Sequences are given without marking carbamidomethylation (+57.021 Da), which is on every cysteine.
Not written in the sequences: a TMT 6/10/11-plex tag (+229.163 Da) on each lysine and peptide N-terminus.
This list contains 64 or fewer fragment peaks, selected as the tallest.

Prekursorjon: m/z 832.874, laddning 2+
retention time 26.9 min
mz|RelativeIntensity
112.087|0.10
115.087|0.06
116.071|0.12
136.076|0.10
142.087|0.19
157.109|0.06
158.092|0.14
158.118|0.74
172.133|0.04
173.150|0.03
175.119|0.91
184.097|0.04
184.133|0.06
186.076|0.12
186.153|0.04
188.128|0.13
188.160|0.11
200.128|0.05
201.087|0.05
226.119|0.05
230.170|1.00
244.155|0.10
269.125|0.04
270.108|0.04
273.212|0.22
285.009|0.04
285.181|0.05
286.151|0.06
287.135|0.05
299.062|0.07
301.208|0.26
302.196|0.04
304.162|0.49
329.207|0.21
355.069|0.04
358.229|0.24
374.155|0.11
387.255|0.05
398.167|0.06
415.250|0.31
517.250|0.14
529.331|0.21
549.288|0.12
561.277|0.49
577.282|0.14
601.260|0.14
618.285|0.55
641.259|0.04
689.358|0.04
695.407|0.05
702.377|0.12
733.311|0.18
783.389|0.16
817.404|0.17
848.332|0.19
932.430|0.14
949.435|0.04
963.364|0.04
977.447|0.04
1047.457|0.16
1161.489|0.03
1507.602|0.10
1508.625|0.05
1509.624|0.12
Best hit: AGGPW(+3.99)DDDNAEER
Est. probability: 90%
Alternative assignments: none
Mods: oxidation to kynurenine on W5; Calculated monoisotopic mass: 1663.7277 Da; Intensity explained: 56%; Bond coverage: 9 of 12; From protein: Microtubule-associated protein (Map4, A0A0G2JFH2); Position in protein: 150-162; Precursor neutral mass: 1663.733 Da
Annotation: 175.119 y1, 304.162 y2, 618.285 y5, 733.311 y6, 848.332 y7, 963.364 y8, 301.208 b1, 358.229 b2, 415.250 b3, 702.377 b5, 817.404 b6, 932.430 b7, 1047.457 b8, 157.109 y1-H2O, 158.092 y1-NH3, 286.151 y2-H2O, 287.135 y2-NH3, 601.260 y5-NH3, 273.212 a1, 387.255 a3, 201.087 internal AE, 112.087 Imm-R-NH3, 230.170 cleaved tag

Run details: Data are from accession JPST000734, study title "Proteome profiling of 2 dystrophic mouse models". Species of origin: Mus musculus. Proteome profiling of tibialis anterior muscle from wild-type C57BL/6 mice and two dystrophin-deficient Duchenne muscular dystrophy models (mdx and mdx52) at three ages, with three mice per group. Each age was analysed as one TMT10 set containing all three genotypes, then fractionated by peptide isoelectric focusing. The sample: strain: C57BL/6 background; material: tibialis anterior muscle; health: mixed: healthy and Duchenne muscular dystrophy models; multiplexed genotypes: wild type, mdx, mdx52 (3 mice each); fraction: IEF fraction 07. Proteins were cut into peptides with trypsin. Instrument = Q Exactive; fragmentation = HCD.